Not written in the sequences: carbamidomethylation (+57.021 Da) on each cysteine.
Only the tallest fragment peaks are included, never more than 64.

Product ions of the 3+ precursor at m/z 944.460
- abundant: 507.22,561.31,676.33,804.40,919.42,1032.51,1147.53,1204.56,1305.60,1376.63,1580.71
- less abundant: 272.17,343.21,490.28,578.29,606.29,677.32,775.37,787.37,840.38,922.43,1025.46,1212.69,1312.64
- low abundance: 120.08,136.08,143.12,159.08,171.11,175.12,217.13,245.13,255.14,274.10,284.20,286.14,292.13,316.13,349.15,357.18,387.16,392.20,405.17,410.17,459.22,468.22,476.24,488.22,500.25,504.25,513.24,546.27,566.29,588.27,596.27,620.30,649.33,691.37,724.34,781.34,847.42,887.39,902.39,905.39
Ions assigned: y(1) (175.12), y(2) (272.17), y(3) (343.21), y(4) (490.28), y(5) (561.31), y(6) (676.33), y(7) (804.40), y(8) (919.42), y(9) (1032.51), y(10) (1147.53), y(11) (1204.56), y(12) (1305.60), y(13) (1376.63), b(2) (171.11), b(3) (284.20), y(2)-NH3 (255.14), y(7)-NH3 (787.37), y(8)-NH3 (902.39), a(2) (143.12), PF-CO internal (217.13), PF internal (245.13), TGD internal (274.10), DVA internal (286.14), YQ internal (292.13), YQG internal (349.15), LDQ internal (357.18), PFF internal (392.20), DAFA internal (405.17), FFD internal (410.17), PFFD internal (507.22), PFFDV internal (606.29), PFFDVA internal (677.32), imm. F (120.08), imm. Y (136.08)
Rank 1: GLLPFFDVAYQGFATGDLDQDAFAPR, probability 0.99
Modified residues: none
Molecular formula: C132H187N31O39
Intensity explained: 80%
Cleavages seen: 15 of 25
From protein: Aspartate aminotransferase (PPAR00522_LOCUS18601, A0A7S0YPE3)
Observed mass: 2830.358 Da
Order not fixed by the main ion series: G1-L2, P4-F13

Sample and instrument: The biological source of the sample is Polytomella sp. SAG 198.80. Experimental condition: strain: SAG 198.80; material: cells; medium: HBP medium with butyrate (1 gC/L); time: exponential growth phase. The proteins were cleaved with trypsin. Acquisition was done on Q Exactive HF.